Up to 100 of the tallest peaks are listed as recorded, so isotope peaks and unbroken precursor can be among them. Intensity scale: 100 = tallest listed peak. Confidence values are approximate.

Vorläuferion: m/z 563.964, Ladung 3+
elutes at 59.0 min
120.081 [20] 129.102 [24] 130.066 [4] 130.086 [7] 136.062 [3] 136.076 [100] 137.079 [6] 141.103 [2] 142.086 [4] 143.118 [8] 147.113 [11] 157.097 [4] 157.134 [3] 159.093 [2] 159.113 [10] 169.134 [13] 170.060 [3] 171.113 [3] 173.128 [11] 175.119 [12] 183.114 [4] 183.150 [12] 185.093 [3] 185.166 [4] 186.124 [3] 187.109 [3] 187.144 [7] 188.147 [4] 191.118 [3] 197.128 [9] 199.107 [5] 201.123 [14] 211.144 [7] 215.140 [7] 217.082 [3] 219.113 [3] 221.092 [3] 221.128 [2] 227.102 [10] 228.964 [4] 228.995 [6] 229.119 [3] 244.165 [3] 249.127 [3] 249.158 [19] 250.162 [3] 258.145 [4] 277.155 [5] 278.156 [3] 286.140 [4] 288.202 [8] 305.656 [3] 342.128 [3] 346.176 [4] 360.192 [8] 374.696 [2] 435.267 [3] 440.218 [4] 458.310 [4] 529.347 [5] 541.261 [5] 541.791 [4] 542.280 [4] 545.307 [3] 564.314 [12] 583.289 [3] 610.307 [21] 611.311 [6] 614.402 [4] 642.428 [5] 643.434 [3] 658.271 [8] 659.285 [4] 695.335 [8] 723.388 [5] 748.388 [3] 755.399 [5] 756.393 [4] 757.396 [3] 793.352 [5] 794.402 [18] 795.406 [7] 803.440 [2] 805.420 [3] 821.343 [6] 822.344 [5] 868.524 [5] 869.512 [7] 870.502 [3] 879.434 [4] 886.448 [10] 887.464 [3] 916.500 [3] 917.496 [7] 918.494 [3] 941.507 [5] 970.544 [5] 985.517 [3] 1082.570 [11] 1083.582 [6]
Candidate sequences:
1. YISLMPVYLPHSGGR - 0.99
PTMs: none
Matched intensity: 34%
Cleavages seen: 7 of 14
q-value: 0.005
Measured neutral mass: 1688.870 Da
Order not fixed by the main ion series: Y1-I2, S3-M5, P10-G14
Marked peaks:
136.08: imm(Y)
137.08: imm(Y) M+1
175.12: y1
249.16: a2
250.16: a2 M+1
277.16: b2
305.66: y6++
346.18: b3-H2O
360.19: int(PVY)
541.79: y10++
610.31: y6
611.31: y6 M+1
723.39: y7
755.40: y14-NH3++
886.45: y8
985.52: y9
1082.57: y10
1083.58: y10 M+1

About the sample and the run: The sample: organism: Metallosphaera javensis; material: whole cells; treatment: none (host monoculture). Proteins were proteolysed with trypsin. Acquisition: HCD on Orbitrap Exploris 480.